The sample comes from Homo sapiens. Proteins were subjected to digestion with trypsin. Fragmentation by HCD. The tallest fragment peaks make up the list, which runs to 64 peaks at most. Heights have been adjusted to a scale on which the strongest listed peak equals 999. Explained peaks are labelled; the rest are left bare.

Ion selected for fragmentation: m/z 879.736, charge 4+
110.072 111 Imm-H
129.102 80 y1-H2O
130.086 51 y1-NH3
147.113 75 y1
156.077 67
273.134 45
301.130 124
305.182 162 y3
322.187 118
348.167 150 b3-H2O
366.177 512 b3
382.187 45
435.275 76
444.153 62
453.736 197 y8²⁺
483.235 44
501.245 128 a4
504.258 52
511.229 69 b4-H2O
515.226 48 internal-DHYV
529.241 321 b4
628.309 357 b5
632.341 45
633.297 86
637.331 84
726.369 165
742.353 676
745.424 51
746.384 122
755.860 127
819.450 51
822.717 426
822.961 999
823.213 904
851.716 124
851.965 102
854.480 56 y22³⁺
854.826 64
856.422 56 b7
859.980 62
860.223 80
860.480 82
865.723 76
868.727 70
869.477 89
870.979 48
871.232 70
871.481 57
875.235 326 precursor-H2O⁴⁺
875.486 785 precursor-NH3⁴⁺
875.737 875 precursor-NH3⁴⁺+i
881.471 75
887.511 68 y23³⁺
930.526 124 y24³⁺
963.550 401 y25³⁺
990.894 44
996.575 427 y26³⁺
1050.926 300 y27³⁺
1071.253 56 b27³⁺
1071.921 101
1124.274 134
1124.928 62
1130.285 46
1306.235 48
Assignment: IDHYVVEVNKLIIRLEKLTAFDRTNTESAK
Confidence: 90%
Mods: none
Molecular formula: C157H259N43O48
Calculated mass: 3514.9148 Da
Share of listed intensity explained: 50%
Backbone bonds with an ion: 9 of 29
Protein: Rabenosyn-5 (RBSN, Q9H1K0)
Species: Homo sapiens
Observed mass: 3514.915 Da
Residues the ladder does not order: I1-H3, N9-D22, R23-E27, S28-A29